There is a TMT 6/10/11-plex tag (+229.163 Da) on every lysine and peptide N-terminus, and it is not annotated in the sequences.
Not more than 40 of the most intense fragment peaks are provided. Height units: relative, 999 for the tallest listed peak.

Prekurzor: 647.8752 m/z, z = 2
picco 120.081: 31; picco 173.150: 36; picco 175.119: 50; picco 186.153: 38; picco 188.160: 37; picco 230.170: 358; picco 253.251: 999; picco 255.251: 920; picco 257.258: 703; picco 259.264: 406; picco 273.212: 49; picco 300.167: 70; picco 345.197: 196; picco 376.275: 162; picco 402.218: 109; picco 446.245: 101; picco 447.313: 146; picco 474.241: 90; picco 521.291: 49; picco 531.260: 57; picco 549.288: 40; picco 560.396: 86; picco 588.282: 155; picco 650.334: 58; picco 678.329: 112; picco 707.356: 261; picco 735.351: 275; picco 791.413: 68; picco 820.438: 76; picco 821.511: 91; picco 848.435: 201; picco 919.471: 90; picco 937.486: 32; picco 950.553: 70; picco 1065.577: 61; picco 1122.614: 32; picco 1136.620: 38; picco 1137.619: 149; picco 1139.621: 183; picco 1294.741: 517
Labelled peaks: 376.275 [y1], 447.313 [y2], 560.396 [y3], 821.511 [y6], 950.553 [y7], 345.197 [b1], 474.241 [b2], 531.260 [b3], 588.282 [b4], 735.351 [b5], 848.435 [b6], 919.471 [b7], 446.245 [a2], 707.356 [a5], 820.438 [a6], 1294.741 [precursor], 120.081 [Imm-F], 230.170 [intact tag]
First choice: DEGGFLAK, probability 0.99
Formula: C53[13C]8H97N11[15N]2O17
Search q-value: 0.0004
Order not shown by the fragments: none

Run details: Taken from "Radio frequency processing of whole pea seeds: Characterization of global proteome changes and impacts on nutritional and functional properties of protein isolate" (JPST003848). The sample analysed here came from Lathyrus oleraceus subsp. oleraceus. Sample conditions: material: seed protein isolate. The peptides result from digestion with trypsin. Which instrument? Q Exactive.